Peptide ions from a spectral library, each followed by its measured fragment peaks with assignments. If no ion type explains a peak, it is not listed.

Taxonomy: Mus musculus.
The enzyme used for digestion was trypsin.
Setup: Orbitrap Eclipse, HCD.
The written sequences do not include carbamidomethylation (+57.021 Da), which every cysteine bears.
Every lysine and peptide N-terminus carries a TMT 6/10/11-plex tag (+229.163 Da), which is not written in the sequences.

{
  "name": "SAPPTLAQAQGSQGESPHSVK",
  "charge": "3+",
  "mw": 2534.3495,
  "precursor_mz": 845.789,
  "masses": [110.071,186.087,199.107,200.103,207.124,225.098,230.170,235.119,255.109,273.119,278.150,289.207,296.160,304.140,317.202,322.151,341.215,350.221,360.244,370.228,376.275,388.239,398.744,409.244,475.344,480.281,485.292,544.365,562.376,608.339,655.397,665.381,683.392,699.434,768.480,778.468,796.481,867.512,883.518,995.570,1069.582],
  "heights": [21,5,5,19,12,7,78,26,7,5,9,17,14,7,55,8,7,9,34,7,57,100,5,14,28,14,16,5,63,8,12,45,63,19,13,6,47,21,5,10,6],
  "label": ["imm. H","int QG","int PT","int AQ","int PH-CO","int HS","whole tag","int PH","int QGS-H2O","int QGS","int PPT-H2O","a1","int PPT","int SPH-H2O","b1","int SPH","y4-H2O^2+","y4^2+","a2","b2-H2O","y1","b2","y5^2+","int PPTL","y2","int PPTLA","b3","y3-H2O","y3","int PPTLAQ","a5","b5-H2O","b5","y4","a6","b6-H2O","b6","b7","y6","b8","y8"]
}
Probability: 0.99

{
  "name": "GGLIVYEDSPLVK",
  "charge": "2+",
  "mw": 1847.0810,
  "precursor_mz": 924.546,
  "masses": [136.076,183.149,211.144,230.170,259.197,287.191,316.218,344.213,376.276,429.302,457.297,475.344,542.386,570.381,641.455,669.449,685.481,772.513,804.518,832.513,887.539,961.554,1016.581,1076.582,1145.601,1163.613,1179.644,1278.714,1373.749],
  "heights": [22,4,5,100,3,9,5,25,53,39,63,16,15,55,4,34,18,17,4,10,4,6,4,24,4,8,7,4,3],
  "label": ["imm. Y","int PL-CO","int PL","whole tag","a1","b1","a2","b2","y1","a3","b3","y2","a4","b4","a5","b5","y4","y5","a6","b6","y6","b7","y7","b8","b9-H2O","b9","y8","y9","b11"]
}
Probability: 0.99

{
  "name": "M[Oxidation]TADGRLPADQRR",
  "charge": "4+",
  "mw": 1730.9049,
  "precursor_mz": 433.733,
  "masses": [112.087,158.092,169.097,175.119,192.105,214.130,221.630,230.143,230.170,284.124,285.167,313.207,314.194,327.214,356.872,363.188,371.701,414.255,418.893,428.243,442.252,459.279,485.291,526.291,557.279,600.319,628.316,725.366],
  "heights": [6,5,3,37,12,9,13,100,29,10,6,8,4,9,16,3,12,8,6,4,8,3,6,6,5,28,4,7],
  "label": ["imm. R-NH3","y1-NH3","int PA","y1","y4^3+","int GR","y3-NH3^2+","y3^2+","whole tag","int PAD","int QR","y2-H2O","y2-NH3","int GRL","y9^3+","y6-NH3^2+","y6^2+","b2-CH4SO","y11^3+","y7^2+","y3-NH3","y3","b3-CH4SO","y9-NH3^2+","y4-NH3","b4-CH4SO","y5-NH3","y6-NH3"]
}
Probability: 0.99